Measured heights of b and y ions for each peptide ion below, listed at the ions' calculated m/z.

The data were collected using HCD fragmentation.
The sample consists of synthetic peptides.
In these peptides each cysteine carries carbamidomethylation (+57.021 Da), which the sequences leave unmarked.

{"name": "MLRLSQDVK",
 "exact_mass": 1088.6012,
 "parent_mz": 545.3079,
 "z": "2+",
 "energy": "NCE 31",
 "peaks": [[147.113, 25, "y1"], [245.132, 1, "b2"], [246.181, 47, "y2"], [361.208, 2, "y3"], [401.233, 3, "b3"], [422.721, 8, "b7²⁺"], [514.317, 1, "b4"], [576.299, 1, "y5"], [601.349, 2, "b5"], [689.383, 2, "y6"], [729.408, 3, "b6"], [844.435, 100, "b7"], [943.503, 16, "b8"]]}

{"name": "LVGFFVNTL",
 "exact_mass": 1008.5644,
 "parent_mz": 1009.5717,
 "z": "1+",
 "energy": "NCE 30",
 "peaks": [[213.160, 49, "b2"], [233.150, 12, "y2"], [270.181, 62, "b3"], [347.193, 16, "y3"], [417.250, 77, "b4"], [564.318, 100, "b5"], [593.329, 10, "y5"], [663.386, 23, "b6"], [777.429, 17, "b7"]]}

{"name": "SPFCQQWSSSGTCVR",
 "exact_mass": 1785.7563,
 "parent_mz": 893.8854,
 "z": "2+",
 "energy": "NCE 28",
 "peaks": [[175.119, 11, "y1"], [185.092, 24, "b2"], [332.160, 23, "b3"], [492.191, 10, "b4"], [592.287, 26, "y5"], [620.250, 9, "b5"], [679.319, 28, "y6"], [728.309, 7, "y12²⁺"], [748.308, 35, "b6"], [766.351, 29, "y7"], [850.369, 28, "y14²⁺"], [853.383, 100, "y8"], [1039.463, 82, "y9"], [1167.521, 58, "y10"], [1295.580, 24, "y11"], [1455.610, 13, "y12"]]}

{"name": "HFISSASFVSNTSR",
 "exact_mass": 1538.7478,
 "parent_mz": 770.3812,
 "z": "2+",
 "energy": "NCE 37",
 "peaks": [[175.119, 30, "y1"], [262.151, 5, "y2"], [285.135, 100, "b2"], [363.199, 8, "y3"], [398.219, 8, "b3"], [564.274, 10, "y5"], [663.342, 4, "y6"], [810.410, 8, "y7"], [897.442, 14, "y8"], [968.480, 11, "y9"], [1055.512, 14, "y10"], [1142.544, 58, "y11"], [1255.628, 58, "y12"], [1402.696, 27, "y13"]]}

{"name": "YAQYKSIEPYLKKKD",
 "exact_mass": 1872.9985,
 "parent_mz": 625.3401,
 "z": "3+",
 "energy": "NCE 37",
 "peaks": [[134.045, 12, "y1"], [235.108, 79, "b2"], [262.140, 75, "y2"], [316.211, 8, "y5²⁺"], [363.166, 83, "b3"], [390.235, 83, "y3"], [397.742, 12, "y6²⁺"], [446.269, 100, "y7²⁺"], [518.330, 75, "y4"], [526.230, 21, "b4"], [610.848, 8, "y10²⁺"], [631.414, 71, "y5"], [654.325, 8, "b5"], [674.895, 17, "y11²⁺"], [741.357, 38, "b6"], [756.427, 12, "y12²⁺"], [794.477, 38, "y6"], [854.441, 8, "b7"], [855.975, 8, "y14²⁺"], [891.530, 96, "y7"], [983.483, 21, "b8"], [1020.572, 12, "y8"], [1133.656, 4, "y9"], [1220.688, 29, "y10"], [1348.783, 4, "y11"]]}

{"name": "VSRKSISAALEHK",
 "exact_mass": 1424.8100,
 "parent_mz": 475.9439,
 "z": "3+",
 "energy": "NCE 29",
 "peaks": [[147.113, 74, "y1"], [187.108, 9, "b2"], [263.653, 6, "y4²⁺"], [279.672, 14, "b5²⁺"], [284.172, 77, "y2"], [299.171, 17, "y5²⁺"], [334.690, 17, "y6²⁺"], [336.214, 80, "b6²⁺"], [343.209, 9, "b3"], [378.206, 49, "y7²⁺"], [379.730, 46, "b7²⁺"], [413.214, 23, "y3"], [415.248, 46, "b8²⁺"], [434.748, 6, "y8²⁺"], [450.767, 43, "b9²⁺"], [471.304, 26, "b4"], [507.309, 23, "b10²⁺"], [526.298, 54, "y4"], [558.336, 37, "b5"], [571.830, 49, "b11²⁺"], [597.336, 100, "y5"], [640.359, 74, "b12²⁺"], [663.878, 51, "y12²⁺"], [668.373, 71, "y6"], [671.420, 34, "b6"], [755.405, 86, "y7"], [758.452, 11, "b7"], [829.489, 9, "b8"], [900.526, 9, "b9"], [1142.653, 23, "b11"]]}

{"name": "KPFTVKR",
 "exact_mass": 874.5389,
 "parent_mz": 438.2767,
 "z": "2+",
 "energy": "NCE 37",
 "peaks": [[175.119, 35, "y1"], [226.155, 6, "b2"], [303.214, 4, "y2"], [325.703, 3, "y5²⁺"], [373.223, 4, "b3"], [374.229, 13, "y6²⁺"], [402.282, 7, "y3"], [503.330, 42, "y4"], [650.398, 56, "y5"], [747.451, 100, "y6"]]}

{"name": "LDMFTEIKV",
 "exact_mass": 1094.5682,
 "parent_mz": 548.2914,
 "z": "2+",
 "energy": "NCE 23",
 "peaks": [[118.086, 7, "y1"], [229.118, 65, "b2"], [246.181, 32, "y2"], [359.265, 11, "y3"], [360.159, 16, "b3"], [434.236, 15, "y7²⁺"], [488.308, 9, "y4"], [489.752, 7, "b8²⁺"], [491.749, 17, "y8²⁺"], [507.227, 8, "b4"], [589.356, 42, "y5"], [608.275, 3, "b5"], [736.424, 59, "y6"], [850.401, 18, "b7"], [867.464, 100, "y7"], [978.496, 3, "b8"], [982.491, 52, "y8"]]}

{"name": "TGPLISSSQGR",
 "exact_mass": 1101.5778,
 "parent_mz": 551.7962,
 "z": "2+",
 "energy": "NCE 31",
 "peaks": [[159.076, 3, "b2"], [175.119, 3, "y1"], [232.140, 2, "y2"], [256.129, 18, "b3"], [360.199, 2, "y3"], [369.213, 16, "b4"], [447.231, 9, "y4"], [472.762, 30, "y9²⁺"], [482.297, 5, "b5"], [501.272, 2, "y10²⁺"], [534.263, 23, "y5"], [621.295, 100, "y6"], [734.379, 58, "y7"], [847.463, 17, "y8"], [944.516, 5, "y9"], [1001.537, 1, "y10"]]}

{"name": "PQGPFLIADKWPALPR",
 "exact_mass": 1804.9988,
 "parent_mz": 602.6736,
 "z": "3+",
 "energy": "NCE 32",
 "peaks": [[175.119, 2, "y1"], [226.119, 34, "b2"], [272.172, 7, "y2"], [277.176, 16, "y5²⁺"], [283.140, 8, "b3"], [370.216, 6, "y6²⁺"], [385.256, 3, "y3"], [434.264, 4, "y7²⁺"], [456.293, 6, "y4"], [491.777, 1, "y8²⁺"], [527.261, 5, "b5"], [553.346, 100, "y5"], [583.838, 3, "y10²⁺"], [627.338, 5, "b11²⁺"], [640.345, 15, "b6"], [739.425, 19, "y6"], [753.429, 7, "b7"], [762.440, 4, "y13²⁺"], [790.951, 24, "y14²⁺"], [824.466, 3, "b8"], [854.980, 6, "y15²⁺"], [867.520, 4, "y7"], [939.493, 5, "b9"], [982.547, 4, "y8"], [1053.584, 7, "y9"], [1067.588, 4, "b10"], [1166.668, 3, "y10"]]}

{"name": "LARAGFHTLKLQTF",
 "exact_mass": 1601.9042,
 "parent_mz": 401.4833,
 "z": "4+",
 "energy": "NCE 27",
 "peaks": [[166.086, 100, "y1"], [185.128, 8, "b2"], [267.134, 34, "y2"], [377.211, 23, "b7²⁺"], [427.735, 39, "b8²⁺"], [446.266, 8, "b12³⁺"], [473.602, 5, "y12³⁺"], [484.277, 22, "b9²⁺"], [497.281, 92, "y13³⁺"], [548.325, 19, "b10²⁺"], [604.867, 11, "b11²⁺"], [616.357, 22, "b6"], [636.372, 15, "y5"], [749.456, 9, "y6"], [753.415, 4, "b7"], [850.503, 10, "y7"], [854.463, 5, "b8"], [967.547, 5, "b9"]]}

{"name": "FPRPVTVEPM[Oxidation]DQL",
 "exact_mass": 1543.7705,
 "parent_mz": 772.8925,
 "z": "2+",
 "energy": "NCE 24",
 "peaks": [[260.160, 7, "y2"], [375.187, 6, "y3"], [401.230, 7, "b3"], [463.758, 1, "b8²⁺"], [512.285, 2, "b9²⁺"], [522.223, 1, "y4"], [585.802, 4, "b10²⁺"], [597.351, 9, "b5"], [619.276, 73, "y5"], [643.316, 13, "b11²⁺"], [698.398, 4, "b6"], [699.358, 4, "y12²⁺"], [707.345, 37, "b12²⁺"], [748.318, 7, "y6"], [797.467, 23, "b7"], [926.509, 100, "b8"], [948.434, 2, "y8"], [1023.562, 1, "b9"], [1144.555, 3, "y10"], [1170.598, 11, "b10"], [1285.625, 9, "b11"]]}